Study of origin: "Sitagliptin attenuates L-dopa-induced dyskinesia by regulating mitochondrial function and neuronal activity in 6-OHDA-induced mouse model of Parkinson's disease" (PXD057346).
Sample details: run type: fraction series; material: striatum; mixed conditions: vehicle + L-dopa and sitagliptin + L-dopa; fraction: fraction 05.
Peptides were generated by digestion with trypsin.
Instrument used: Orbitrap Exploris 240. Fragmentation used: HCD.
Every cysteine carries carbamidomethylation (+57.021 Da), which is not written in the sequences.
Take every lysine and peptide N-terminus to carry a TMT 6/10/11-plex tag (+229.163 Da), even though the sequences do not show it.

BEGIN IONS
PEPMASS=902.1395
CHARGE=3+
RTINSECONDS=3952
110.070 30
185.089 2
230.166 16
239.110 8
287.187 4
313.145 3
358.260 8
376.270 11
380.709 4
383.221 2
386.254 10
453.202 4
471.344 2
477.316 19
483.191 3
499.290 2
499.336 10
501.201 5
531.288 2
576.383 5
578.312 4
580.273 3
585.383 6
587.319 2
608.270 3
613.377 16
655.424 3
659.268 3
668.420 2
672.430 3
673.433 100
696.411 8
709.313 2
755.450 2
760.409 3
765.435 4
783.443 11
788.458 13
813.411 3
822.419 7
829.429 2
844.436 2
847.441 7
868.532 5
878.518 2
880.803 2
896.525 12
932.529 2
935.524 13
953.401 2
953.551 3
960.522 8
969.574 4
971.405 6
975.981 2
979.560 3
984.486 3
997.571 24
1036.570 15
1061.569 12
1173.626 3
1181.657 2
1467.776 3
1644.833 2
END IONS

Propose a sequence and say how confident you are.
* GVLNM[Oxidation]SLTPSQGTHTFDPVTK (secure)

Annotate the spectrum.
673.43 → y4
110.07 → imm. H
997.57 → b8-CH4SO
477.32 → y2
230.17 → tag ion
613.38 → b4
1036.57 → y7
788.46 → y5
935.52 → y6
1061.57 → b8
896.53 → b7-CH4SO
783.44 → b6-CH4SO
376.27 → y1
386.25 → b2
499.34 → b3
358.26 → a2
696.41 → b5-CH4SO
960.52 → b7
239.11 → TH internal
822.42 → y13++
847.44 → b6
585.38 → a4
501.20 → HTFD internal
576.38 → y3
578.31 → y8-H2O++
287.19 → b1
313.15 → PSQ internal
760.41 → b5
1467.78 → b13-CH4SO
1173.63 → y8
813.41 → y13-H2O++
608.27 → PSQGTH internal
655.42 → y4-H2O
587.32 → y8++
932.53 → a7
829.43 → b6-H2O
880.80 → parent-CH4SO+++
1181.66 → b10-CH4SO
185.09 → PS internal
471.34 → a3

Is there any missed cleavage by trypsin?
None.